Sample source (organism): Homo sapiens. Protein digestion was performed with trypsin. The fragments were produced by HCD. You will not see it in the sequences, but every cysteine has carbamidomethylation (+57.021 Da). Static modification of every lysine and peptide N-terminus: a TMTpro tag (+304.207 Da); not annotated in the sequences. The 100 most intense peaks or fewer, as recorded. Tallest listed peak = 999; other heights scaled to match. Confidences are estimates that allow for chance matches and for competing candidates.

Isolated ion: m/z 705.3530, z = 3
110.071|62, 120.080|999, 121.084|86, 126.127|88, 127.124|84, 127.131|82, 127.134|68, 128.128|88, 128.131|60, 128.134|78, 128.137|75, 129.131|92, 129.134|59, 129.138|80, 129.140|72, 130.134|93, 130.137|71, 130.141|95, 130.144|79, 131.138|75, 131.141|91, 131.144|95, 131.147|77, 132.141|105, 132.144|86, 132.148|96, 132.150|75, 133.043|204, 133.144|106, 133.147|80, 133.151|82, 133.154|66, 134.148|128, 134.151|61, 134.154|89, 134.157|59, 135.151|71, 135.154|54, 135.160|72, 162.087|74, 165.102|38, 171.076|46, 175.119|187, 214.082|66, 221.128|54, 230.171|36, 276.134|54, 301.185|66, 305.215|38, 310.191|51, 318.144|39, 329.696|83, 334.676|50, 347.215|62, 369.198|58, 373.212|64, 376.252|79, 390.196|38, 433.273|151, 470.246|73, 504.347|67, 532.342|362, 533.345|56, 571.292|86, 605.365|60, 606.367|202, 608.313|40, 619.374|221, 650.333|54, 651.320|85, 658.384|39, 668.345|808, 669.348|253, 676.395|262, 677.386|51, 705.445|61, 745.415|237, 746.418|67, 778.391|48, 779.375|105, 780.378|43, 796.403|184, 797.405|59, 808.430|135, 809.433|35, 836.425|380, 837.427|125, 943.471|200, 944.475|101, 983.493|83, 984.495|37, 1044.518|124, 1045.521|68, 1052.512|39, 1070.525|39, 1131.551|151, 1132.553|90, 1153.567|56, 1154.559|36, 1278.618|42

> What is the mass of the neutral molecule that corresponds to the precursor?
Neutral mass = 3 × (m/z − 1.00728) = 2113.037 Da.

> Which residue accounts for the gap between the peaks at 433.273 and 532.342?
A residue mass of 99.068, that of valine (V), matches the observed gap of 99.069.

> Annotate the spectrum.
H immonium: 110.071
F immonium: 120.080
F immonium 13C: 121.084
tag reporter: 126.127
tag reporter: 127.124
tag reporter: 127.131
tag reporter: 127.134
tag reporter: 128.128
tag reporter: 128.131
tag reporter: 128.134
tag reporter: 128.137
tag reporter: 129.131
tag reporter: 129.134
tag reporter: 129.138
tag reporter: 129.140
tag reporter: 130.134
tag reporter: 130.137
tag reporter: 130.141
tag reporter: 130.144
tag reporter: 131.138
tag reporter: 131.141
tag reporter: 131.144
tag reporter: 131.147
tag reporter: 132.141
tag reporter: 132.144
tag reporter: 132.148
tag reporter: 132.150
C(cam) immonium: 133.043
tag reporter: 133.144
tag reporter: 133.147
tag reporter: 133.151
tag reporter: 133.154
tag reporter: 134.148
tag reporter: 134.151
tag reporter: 134.154
tag reporter: 134.157
tag reporter: 135.151
tag reporter: 135.154
tag reporter: 135.160
y1: 175.119
internal FQ: 276.134
whole tag: 305.215
y6++: 334.676
y3: 369.198
b1: 376.252
y7-NH3++: 390.196
b2: 433.273
y4: 470.246
a3: 504.347
b3: 532.342
b3 13C: 533.345
y5: 571.292
b4: 619.374
y6-H2O: 650.333
y6-NH3: 651.320
b5-H2O: 658.384
y6: 668.345
y6 13C: 669.348
b5: 676.395
y7-H2O: 778.391
y7-NH3: 779.375
y7-NH3 13C: 780.378
y7: 796.403
y7 13C: 797.405
a6: 808.430
a6 13C: 809.433
b6: 836.425
b6 13C: 837.427
y8: 943.471
y8 13C: 944.475
b7: 983.493
b7 13C: 984.495
y9: 1044.518
y9 13C: 1045.521
b8-H2O: 1052.512
b8: 1070.525
y10: 1131.551
y10 13C: 1132.553
b9-H2O: 1153.567
y11: 1278.618

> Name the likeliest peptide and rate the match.
1) AGVSGCFSTFQPTTGHR - very strong